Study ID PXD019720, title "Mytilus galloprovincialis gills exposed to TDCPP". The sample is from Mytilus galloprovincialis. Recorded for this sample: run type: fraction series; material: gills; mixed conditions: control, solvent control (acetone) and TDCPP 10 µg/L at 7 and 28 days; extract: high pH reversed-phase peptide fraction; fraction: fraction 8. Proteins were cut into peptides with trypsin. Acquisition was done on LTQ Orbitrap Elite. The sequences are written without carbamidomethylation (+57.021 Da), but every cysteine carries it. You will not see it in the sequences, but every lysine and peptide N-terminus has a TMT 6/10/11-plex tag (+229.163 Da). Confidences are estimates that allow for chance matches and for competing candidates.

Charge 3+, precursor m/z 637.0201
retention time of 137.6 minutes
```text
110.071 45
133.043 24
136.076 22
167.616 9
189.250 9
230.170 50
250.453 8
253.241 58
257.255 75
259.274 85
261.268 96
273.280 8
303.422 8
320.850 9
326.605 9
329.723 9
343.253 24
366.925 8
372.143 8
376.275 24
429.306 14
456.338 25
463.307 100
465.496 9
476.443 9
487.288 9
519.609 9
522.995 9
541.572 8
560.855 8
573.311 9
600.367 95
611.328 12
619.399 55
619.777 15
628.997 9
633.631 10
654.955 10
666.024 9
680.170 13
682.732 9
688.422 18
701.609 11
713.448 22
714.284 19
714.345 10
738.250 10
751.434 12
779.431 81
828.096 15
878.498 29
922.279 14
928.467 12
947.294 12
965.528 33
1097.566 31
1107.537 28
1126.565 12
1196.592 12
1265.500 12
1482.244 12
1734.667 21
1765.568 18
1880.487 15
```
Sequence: LLYCVSCAIHSK
ID confidence: 99%
PTMs: only the fixed ones | Formula: C79[13C]8H143N19[15N]2O22S2 | Monoisotopic mass: 1908.0367 Da | Mass error: +0.9 ppm | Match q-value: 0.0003 | From protein: 40S ribosomal protein S26 (MGAL_10B021156, A0A8B6EK07) | Order not fixed by the main ion series: C7-A8
Fragment assignments: 110.071 -> Imm-H, 133.043 -> Imm-C(cam), 136.076 -> Imm-Y, 230.170 -> whole tag, 343.253 -> b1, 376.275 -> y1, 456.338 -> b2, 463.307 -> y2, 600.367 -> y3, 619.399 -> b3, 713.448 -> y4, 751.434 -> a4, 779.431 -> b4, 878.498 -> b5, 965.528 -> b6, 1196.592 -> b8